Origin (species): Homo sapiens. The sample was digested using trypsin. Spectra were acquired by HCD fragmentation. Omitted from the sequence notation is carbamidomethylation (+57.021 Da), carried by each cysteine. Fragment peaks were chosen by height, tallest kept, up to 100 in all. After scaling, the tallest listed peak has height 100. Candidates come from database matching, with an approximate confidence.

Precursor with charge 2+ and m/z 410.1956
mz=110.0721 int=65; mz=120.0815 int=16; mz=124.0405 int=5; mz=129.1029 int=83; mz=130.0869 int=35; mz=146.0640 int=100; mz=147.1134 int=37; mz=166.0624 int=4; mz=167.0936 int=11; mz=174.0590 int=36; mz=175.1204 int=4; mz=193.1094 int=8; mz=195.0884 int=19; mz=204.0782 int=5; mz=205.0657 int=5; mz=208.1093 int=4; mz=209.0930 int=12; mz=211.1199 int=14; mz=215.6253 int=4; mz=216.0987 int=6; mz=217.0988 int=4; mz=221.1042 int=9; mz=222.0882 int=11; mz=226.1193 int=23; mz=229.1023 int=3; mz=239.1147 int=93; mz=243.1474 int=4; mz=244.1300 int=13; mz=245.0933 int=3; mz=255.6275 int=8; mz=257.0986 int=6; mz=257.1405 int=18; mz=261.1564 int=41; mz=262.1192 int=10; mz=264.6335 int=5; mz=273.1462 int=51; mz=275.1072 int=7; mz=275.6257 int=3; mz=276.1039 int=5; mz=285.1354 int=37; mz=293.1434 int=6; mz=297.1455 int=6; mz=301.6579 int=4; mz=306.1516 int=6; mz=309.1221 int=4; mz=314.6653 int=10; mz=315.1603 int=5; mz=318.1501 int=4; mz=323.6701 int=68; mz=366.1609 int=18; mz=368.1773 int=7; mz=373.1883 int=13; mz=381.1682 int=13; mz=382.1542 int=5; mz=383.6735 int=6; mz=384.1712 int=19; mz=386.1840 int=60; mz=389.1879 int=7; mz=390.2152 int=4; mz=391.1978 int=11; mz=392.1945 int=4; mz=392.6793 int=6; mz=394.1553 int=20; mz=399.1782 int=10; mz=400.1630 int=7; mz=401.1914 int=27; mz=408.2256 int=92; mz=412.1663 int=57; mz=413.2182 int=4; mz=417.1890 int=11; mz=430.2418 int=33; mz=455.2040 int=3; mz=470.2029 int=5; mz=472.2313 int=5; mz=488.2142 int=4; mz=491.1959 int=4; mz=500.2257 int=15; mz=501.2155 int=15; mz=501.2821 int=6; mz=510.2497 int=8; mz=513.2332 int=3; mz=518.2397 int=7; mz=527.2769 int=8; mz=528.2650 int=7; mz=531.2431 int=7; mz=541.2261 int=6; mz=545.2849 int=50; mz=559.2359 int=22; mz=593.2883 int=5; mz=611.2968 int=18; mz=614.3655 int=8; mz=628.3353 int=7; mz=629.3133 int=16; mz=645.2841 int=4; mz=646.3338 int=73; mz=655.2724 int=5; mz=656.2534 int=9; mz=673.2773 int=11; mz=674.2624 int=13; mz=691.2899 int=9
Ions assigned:
- y1 +K, 147.1134
- y2 +N, 261.1564
- y3 +F, 408.2256
- y4 +H, 545.2849
- y4++, 273.1462
- y5 +T, 646.3338
- y5++, 323.6701
- b1 +(ac)-M, 174.0590
- b2 +T, 275.1072
- b3 +H, 412.1663
- b4 +F, 559.2359
- b5 +N, 673.2773
- y1-H2O, 129.1029
- y1-NH3, 130.0869
- y2-H2O, 243.1474
- y2-NH3, 244.1300
- y3-H2O, 390.2152
- y3-NH3, 391.1978
- y4-H2O, 527.2769
- y4-NH3++, 264.6335
- y5-H2O++, 314.6653
- y5-NH3++, 315.1603
- b2-H2O, 257.0986
- b3-H2O, 394.1553
- b4-H2O, 541.2261
- b5-H2O, 655.2724
- b5-NH3, 656.2534
- a1, 146.0640
- a3, 384.1712
- a4, 531.2431
- a5, 645.2841
- parent-H2O++, 401.1914
- internal TH-CO, 211.1199
- internal TH-H2O, 221.1042
- internal TH, 239.1147
- internal HF-CO, 257.1405
- internal FN, 262.1192
- internal HF, 285.1354
- internal THF, 386.1840
- internal HFN, 399.1782
- internal THFN, 500.2257
- immonium H, 110.0721
- immonium F, 120.0815
Best match: (ac)-MTHFNK
Assignment confidence: very strong, 98%
Other contenders: -
Calculated monoisotopic mass: 818.3745 Da
Backbone bonds with an ion: 5 of 5
Species: Homo sapiens
Order not fixed by the main ion series: none